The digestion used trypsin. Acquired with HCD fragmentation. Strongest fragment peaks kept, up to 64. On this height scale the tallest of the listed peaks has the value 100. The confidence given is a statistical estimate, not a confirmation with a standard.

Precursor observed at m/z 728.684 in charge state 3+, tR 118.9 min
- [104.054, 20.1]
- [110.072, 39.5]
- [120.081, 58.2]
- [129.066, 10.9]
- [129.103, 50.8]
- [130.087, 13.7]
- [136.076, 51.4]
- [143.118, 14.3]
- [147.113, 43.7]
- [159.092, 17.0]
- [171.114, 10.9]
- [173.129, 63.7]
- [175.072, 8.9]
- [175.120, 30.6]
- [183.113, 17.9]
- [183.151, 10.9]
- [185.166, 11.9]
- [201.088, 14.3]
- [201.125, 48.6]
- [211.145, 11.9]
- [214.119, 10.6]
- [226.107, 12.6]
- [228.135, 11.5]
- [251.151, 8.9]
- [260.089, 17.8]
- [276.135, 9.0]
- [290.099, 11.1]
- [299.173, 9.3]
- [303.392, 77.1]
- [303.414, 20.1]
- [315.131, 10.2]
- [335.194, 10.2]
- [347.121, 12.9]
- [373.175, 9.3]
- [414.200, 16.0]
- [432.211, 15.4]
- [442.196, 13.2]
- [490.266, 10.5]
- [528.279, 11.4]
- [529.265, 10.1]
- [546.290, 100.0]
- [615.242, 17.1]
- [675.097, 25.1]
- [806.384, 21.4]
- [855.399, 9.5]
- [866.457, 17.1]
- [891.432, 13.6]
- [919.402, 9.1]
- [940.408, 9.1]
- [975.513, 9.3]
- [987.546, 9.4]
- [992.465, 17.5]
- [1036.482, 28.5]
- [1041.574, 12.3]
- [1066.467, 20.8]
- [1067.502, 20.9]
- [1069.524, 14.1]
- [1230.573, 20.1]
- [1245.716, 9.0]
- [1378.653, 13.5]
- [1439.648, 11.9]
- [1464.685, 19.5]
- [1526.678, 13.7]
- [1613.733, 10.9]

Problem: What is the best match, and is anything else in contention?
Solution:
1) ISSDGIFSFYSYRDPNSTK, probability 0.99

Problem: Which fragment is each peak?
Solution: 147.113 -> y1 +K | 335.194 -> y3 +ST | 546.290 -> y5 +PN | 1067.502 -> y9 | 1230.573 -> y10 +Y | 1464.685 -> y12 +SF | 806.384 -> y13^2 +F | 891.432 -> y15^2 +GI | 992.465 -> y17^2 +SD | 201.125 -> b2 +IS | 129.103 -> y1-H2O | 130.087 -> y1-NH3 | 159.092 -> y3-H2O^2 | 432.211 -> y4-NH3 | 528.279 -> y5-H2O | 529.265 -> y5-NH3 | 183.113 -> b2-H2O | 442.196 -> b5-H2O | 173.129 -> a2 | 143.118 -> internal GI-CO | 171.114 -> internal GI | 175.072 -> internal SS | 260.089 -> internal SDG | 290.099 -> internal SSD | 347.121 -> internal SSDG | 373.175 -> internal SDGI | 120.081 -> F immonium | 136.076 -> Y immonium

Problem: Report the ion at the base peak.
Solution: That's y5 at m/z 546.290, in other words the last 5 residues (PNSTK), charge 1+.